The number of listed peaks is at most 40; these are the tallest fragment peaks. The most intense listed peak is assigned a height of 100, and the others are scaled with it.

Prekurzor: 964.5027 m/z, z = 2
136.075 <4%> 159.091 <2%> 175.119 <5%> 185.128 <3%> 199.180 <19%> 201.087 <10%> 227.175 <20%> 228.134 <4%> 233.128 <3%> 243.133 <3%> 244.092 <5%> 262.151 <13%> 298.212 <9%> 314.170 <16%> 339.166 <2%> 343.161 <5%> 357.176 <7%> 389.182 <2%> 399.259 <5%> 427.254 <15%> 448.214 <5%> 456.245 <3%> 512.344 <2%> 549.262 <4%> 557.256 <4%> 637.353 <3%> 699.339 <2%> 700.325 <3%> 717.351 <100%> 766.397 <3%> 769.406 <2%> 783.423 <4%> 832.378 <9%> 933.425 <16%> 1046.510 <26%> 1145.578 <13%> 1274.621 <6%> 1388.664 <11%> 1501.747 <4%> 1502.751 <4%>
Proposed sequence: LIAELNEVLTDPATGESR
Match confidence: 99%
Close rivals: none close
Calculated monoisotopic mass: 1926.9898 Da
Error: +0.5 ppm
Intensity explained: 95%
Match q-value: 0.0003
Measured neutral mass: 1926.991 Da
Residues whose order the peaks leave open: P12-A13, G15-E16
Fragment matches: [(717.351, "y7"), (1046.510, "y10"), (227.175, "b2"), (199.180, "a2"), (933.425, "y9"), (314.170, "internal IAE"), (427.254, "b4"), (262.151, "y2"), (1145.578, "y11"), (1388.664, "y13"), (201.087, "internal AE"), (832.378, "y8"), (298.212, "b3"), (357.176, "internal ELN"), (1274.621, "y12"), (244.092, "internal NE"), (399.259, "a4"), (448.214, "y4"), (175.119, "y1"), (343.161, "internal NEV"), (228.134, "internal LN"), (549.262, "y5"), (1502.751, "y14 13C"), (1501.747, "y14"), (783.423, "b7"), (243.133, "internal EL"), (456.245, "internal LNEV"), (700.325, "y7-NH3"), (766.397, "b7-NH3"), (185.128, "internal IA"), (637.353, "b6-NH3"), (699.339, "y7-H2O"), (339.166, "internal ELN-H2O")]

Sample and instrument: The proteins underwent trypsin digestion. Recorded with HCD fragmentation (instrument: Q Exactive).